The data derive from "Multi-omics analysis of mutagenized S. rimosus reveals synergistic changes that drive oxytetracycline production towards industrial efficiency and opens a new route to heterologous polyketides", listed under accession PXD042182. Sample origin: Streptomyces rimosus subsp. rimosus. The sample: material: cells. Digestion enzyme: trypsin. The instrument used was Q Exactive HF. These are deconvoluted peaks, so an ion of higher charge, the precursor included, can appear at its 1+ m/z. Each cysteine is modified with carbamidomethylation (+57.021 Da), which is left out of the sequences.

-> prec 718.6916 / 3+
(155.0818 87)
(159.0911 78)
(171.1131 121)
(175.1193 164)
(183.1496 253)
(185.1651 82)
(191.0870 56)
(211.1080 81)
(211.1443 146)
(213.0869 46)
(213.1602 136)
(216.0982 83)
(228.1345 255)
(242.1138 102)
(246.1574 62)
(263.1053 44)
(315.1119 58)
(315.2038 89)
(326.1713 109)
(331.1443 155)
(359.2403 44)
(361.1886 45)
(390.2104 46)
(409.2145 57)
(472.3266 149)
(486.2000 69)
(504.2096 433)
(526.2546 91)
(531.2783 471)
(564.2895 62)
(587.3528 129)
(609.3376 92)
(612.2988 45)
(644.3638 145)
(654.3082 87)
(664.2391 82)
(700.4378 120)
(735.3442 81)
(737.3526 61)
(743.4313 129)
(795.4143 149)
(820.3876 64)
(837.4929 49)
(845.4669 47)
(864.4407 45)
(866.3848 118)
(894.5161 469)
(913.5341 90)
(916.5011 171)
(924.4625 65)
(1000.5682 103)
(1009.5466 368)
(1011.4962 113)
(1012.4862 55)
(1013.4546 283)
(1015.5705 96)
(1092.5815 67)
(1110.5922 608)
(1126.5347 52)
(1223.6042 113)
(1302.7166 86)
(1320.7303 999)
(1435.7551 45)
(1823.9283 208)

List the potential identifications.
AVCPGSFDPITN(+0.98)GHLDIIAR - almost certain, 99%

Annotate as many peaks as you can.
1320.73 y12, 1110.59 y10, 894.52 y8, 504.21 internal PGSFD, 1009.55 y9, 183.15 internal PI-CO, 1823.93 y17, 175.12 y1, 331.14 b3, 472.33 y4, 211.14 internal PI, 587.35 y5, 171.11 b2, 700.44 y6, 326.17 internal DPI, 242.11 internal PGS, 155.08 internal PG, 1302.72 y12-H2O, 1092.58 y10-H2O, 246.16 y2, 315.11 internal CPG, 837.49 y7, 213.09 internal DP, 1435.76 y13, 359.24 y3, 263.11 internal FD

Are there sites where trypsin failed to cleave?
Zero.

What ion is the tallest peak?
The identity of the m/z 1320.7303 peak is y12: the last 12 residues (PITNGHLDIIAR), charge 1+.

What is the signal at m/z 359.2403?
It is y3 at m/z 359.2403: the last 3 residues (IAR), charge 1+.